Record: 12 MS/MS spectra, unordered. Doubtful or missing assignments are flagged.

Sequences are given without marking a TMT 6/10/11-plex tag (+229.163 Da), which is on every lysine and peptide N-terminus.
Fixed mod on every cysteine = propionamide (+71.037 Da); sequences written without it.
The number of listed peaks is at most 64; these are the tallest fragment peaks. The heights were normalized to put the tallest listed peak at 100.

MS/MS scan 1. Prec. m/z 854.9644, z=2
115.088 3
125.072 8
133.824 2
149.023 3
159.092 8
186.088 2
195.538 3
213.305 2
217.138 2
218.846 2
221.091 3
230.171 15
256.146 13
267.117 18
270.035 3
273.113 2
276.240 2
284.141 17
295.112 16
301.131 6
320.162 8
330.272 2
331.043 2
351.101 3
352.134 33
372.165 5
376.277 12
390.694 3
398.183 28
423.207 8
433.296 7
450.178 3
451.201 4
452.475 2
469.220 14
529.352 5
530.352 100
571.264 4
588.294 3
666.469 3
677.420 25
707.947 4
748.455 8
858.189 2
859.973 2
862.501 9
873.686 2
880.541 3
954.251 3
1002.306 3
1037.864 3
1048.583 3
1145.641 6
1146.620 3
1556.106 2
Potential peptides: no confident match

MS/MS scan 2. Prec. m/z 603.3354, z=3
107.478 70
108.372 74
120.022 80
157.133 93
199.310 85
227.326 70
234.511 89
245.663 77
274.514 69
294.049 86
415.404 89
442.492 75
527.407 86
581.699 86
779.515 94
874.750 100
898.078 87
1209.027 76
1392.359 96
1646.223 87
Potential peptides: none found

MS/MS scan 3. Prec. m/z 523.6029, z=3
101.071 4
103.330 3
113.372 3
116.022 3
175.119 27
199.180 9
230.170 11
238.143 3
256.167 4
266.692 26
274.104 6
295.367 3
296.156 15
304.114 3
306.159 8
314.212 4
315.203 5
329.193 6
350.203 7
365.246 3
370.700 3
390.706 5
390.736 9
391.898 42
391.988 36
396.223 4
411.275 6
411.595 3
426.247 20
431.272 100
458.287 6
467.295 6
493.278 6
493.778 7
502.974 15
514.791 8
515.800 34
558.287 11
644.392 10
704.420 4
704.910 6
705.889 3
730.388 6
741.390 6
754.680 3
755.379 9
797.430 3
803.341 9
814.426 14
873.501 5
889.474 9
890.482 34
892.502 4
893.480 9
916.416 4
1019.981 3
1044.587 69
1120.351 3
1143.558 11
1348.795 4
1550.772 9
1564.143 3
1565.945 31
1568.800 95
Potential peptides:
1) RPTDDSNQPPGR [possible, 50%]
Fragment annotation: 101.071 imm Q; 175.119 y1; 230.170 intact tag; 329.193 y3; 350.203 b4 2+; 426.247 y4; 755.379 y7; 814.426 b5; 1143.558 b8; 1568.800 precursor

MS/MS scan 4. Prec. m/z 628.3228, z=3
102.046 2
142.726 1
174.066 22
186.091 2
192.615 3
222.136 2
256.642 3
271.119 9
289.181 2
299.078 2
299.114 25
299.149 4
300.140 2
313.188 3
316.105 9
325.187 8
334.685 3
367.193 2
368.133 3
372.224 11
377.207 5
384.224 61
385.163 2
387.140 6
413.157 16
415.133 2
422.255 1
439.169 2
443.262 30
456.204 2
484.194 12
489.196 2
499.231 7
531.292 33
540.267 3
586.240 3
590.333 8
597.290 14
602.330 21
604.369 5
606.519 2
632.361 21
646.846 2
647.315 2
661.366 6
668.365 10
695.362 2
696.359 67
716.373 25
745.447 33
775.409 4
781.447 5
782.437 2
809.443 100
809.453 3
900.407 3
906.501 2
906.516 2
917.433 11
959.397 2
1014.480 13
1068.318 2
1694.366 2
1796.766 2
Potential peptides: none found

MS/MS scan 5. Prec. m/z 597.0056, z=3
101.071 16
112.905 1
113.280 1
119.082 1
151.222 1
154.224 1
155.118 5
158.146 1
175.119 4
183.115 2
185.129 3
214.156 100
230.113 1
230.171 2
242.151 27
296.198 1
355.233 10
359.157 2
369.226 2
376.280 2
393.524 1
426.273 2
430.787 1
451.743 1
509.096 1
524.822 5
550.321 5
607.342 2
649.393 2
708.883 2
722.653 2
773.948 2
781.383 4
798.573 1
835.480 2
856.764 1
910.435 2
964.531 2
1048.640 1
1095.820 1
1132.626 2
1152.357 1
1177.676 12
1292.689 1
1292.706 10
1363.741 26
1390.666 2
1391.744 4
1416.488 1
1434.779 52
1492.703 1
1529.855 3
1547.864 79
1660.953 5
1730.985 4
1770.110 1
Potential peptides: not identified

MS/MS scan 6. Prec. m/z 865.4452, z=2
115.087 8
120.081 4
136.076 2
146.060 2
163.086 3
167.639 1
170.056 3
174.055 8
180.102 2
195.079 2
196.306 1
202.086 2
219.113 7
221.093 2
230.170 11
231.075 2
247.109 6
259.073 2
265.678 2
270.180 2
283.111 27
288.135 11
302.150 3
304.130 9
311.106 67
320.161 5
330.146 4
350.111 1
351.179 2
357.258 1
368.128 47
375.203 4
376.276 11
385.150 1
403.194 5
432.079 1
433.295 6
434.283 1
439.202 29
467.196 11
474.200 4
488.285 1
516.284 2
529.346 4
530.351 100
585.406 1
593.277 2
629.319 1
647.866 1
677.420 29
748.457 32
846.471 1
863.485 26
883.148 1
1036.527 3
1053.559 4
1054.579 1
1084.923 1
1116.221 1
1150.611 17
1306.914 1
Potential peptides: unidentified

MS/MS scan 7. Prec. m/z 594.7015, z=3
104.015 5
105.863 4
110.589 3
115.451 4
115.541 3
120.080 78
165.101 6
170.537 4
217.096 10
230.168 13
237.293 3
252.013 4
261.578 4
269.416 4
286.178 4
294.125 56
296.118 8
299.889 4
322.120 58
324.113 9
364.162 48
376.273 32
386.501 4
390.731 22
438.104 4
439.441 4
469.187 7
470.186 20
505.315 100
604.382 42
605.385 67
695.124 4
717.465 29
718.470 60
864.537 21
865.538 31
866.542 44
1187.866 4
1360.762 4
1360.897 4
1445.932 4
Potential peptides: not identified

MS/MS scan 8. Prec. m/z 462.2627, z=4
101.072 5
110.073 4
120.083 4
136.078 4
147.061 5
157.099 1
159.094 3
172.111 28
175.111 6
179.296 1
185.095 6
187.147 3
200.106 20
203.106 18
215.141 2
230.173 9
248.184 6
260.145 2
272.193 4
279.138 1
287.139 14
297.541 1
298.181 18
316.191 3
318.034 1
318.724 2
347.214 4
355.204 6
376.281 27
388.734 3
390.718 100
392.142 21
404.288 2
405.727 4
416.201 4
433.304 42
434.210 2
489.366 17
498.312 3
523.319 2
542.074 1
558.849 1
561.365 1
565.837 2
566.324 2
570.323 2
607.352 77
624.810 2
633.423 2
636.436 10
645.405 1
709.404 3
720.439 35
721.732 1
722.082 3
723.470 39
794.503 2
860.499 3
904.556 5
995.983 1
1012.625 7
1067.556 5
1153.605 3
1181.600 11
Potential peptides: not identified

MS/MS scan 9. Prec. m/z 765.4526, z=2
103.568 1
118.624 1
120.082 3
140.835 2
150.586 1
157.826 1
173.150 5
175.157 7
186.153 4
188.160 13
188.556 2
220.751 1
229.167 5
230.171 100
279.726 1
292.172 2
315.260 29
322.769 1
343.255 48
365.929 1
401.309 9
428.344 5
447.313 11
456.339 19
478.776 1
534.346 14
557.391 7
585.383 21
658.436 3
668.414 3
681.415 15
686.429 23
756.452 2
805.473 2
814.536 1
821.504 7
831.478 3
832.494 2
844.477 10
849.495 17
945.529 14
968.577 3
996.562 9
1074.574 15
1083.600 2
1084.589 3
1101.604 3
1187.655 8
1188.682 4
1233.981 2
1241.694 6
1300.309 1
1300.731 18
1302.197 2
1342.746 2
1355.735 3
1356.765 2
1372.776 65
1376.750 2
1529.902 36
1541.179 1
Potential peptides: no peptide assigned

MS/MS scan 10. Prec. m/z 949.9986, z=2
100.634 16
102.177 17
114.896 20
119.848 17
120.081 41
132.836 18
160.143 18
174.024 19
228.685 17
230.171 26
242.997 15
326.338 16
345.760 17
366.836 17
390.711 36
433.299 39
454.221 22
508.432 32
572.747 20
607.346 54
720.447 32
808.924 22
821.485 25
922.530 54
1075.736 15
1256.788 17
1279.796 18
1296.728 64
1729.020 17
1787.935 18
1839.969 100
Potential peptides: unknown

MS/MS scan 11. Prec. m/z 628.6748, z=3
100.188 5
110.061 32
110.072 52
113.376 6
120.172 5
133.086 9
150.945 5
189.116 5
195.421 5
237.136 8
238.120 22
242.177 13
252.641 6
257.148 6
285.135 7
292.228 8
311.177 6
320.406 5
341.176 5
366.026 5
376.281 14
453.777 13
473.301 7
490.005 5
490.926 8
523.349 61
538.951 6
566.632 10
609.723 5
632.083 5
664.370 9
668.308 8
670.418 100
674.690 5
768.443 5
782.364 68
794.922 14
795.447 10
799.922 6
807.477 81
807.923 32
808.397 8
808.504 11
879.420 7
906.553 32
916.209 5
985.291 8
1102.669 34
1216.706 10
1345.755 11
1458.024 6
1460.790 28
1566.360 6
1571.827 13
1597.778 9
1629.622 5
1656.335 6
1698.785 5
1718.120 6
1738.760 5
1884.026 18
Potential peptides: no confident match

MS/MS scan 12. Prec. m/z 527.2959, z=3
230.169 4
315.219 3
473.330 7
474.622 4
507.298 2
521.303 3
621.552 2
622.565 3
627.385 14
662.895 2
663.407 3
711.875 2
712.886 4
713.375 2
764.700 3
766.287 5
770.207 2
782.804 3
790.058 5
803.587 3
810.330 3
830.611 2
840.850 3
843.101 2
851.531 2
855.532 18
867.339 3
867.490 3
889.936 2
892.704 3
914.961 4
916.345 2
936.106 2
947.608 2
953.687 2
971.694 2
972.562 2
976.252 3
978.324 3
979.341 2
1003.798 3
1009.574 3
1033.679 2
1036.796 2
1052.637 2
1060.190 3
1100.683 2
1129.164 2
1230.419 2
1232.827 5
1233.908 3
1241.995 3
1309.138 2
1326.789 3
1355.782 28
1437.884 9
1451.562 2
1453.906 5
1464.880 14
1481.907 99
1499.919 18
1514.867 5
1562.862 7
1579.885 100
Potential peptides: unknown

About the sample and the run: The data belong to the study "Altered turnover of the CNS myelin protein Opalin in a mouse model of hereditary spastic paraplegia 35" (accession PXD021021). Derived from Mus musculus. The study asks how loss of fatty acid 2-hydroxylase (FA2H), the cause of spastic paraplegia 35, changes the protein make-up of central nervous system myelin. Brain myelin from wild-type and FA2H knockout mice aged 6, 13 and 17 months was compared by TMT-labelled quantitative proteomics. Myelin purified from brain by sucrose gradient; acetone precipitation, DTT reduction, acrylamide alkylation, trypsin digestion, TMTsixplex labelling, OFFGEL fractionation (12 fractions), StageTip desalting; Easy-nLC C18 60 min gradient, Orbitrap Velos HCD top10. The proteins had been digested by trypsin. Acquisition instrument: LTQ Orbitrap Velos. Note that fragments of known charge are reported as if singly charged.